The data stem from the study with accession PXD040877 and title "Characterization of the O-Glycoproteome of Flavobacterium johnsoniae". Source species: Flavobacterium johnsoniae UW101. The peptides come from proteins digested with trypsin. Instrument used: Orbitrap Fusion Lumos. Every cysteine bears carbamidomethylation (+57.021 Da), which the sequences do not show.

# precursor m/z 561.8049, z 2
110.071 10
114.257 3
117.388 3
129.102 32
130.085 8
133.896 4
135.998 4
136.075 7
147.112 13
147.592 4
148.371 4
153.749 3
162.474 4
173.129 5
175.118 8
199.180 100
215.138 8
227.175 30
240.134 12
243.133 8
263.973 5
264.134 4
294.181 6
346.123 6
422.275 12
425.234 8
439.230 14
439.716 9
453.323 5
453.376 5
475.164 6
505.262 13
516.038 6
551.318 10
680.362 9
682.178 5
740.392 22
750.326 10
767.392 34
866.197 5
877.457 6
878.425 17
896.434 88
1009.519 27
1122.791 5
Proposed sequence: IIESEEKFK [confident]
PTMs: none; Formula: C51H83N11O17; Monoisotopic mass: 1121.5968 Da; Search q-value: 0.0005; Source protein: Sensory/regulatory protein RpfC (Fjoh_4715, A5FAQ9); Location: 828-836; Taxon: Flavobacterium johnsoniae; Residues whose order the peaks leave open: none
Annotated peaks:
129.102  y(1)-H2O
130.085  y(1)-NH3
147.112  y(1)
199.180  a(2)
215.138  internal IE-CO
227.175  b(2)
243.133  internal IE
294.181  y(2)
346.123  internal ESE
422.275  y(3)
439.716  y(7)-H2O 2+
475.164  internal ESEE
505.262  y(8) 2+
551.318  y(4)
680.362  y(5)
767.392  y(6)
878.425  y(7)-H2O
896.434  y(7)
1009.519  y(8)